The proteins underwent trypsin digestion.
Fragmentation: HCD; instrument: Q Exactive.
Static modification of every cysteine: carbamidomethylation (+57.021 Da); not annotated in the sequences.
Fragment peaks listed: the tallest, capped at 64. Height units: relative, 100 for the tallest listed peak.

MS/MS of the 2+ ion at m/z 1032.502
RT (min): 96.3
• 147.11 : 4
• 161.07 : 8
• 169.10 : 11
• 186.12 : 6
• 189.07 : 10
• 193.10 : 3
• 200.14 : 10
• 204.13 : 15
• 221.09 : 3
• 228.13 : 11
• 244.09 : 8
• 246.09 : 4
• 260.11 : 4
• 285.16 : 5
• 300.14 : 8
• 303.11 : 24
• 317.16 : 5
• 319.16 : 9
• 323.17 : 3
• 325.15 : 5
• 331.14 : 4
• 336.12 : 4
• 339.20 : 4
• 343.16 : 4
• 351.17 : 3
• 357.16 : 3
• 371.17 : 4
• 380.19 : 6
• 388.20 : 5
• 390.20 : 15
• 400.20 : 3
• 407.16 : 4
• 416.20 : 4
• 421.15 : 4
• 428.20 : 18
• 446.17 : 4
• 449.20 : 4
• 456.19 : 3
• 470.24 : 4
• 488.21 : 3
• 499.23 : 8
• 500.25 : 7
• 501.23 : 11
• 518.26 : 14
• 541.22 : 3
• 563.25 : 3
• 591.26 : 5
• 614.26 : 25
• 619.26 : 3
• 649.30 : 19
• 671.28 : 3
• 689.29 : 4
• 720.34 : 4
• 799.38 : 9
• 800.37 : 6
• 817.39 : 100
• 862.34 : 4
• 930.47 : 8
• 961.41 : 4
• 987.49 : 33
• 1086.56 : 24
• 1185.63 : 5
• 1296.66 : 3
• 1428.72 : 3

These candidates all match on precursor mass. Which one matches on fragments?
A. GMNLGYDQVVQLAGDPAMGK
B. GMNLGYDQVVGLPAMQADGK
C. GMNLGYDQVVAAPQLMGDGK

The answer is B, GMNLGYDQVVGLPAMQADGK. The matched b and y ions number 9 for A, 16 for B and 10 for C.

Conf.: 99%
Ion assignments:
147.11  y1
161.07  a2
169.10  internal PA
186.12  y2-H2O
189.07  b2
193.10  internal GY-CO
200.14  internal NL-CO
204.13  y2
221.09  internal GY
228.13  internal NL
244.09  internal DQ
246.09  internal MN
260.11  internal MQ
285.16  internal NLG
300.14  internal PAM
303.11  b3
319.16  y3
331.14  internal AMQ
336.12  internal GYD
339.20  internal GLPA
343.16  internal DQV
388.20  a4
390.20  y4
407.16  internal YDQ
416.20  b4
428.20  internal PAMQ
446.17  internal MQAD
449.20  internal LGYD
456.19  b5-NH3
499.23  internal PAMQA
500.25  y5-H2O
501.23  y5-NH3
518.26  y5
614.26  internal PAMQAD
619.26  b6-NH3
649.30  y6
720.34  y7
799.38  y8-H2O
800.37  y8-NH3
817.39  y8
862.34  b8-NH3
930.47  y9
961.41  b9-NH3
987.49  y10
1086.56  y11
1185.63  y12
1296.66  y13-NH3
1428.72  y14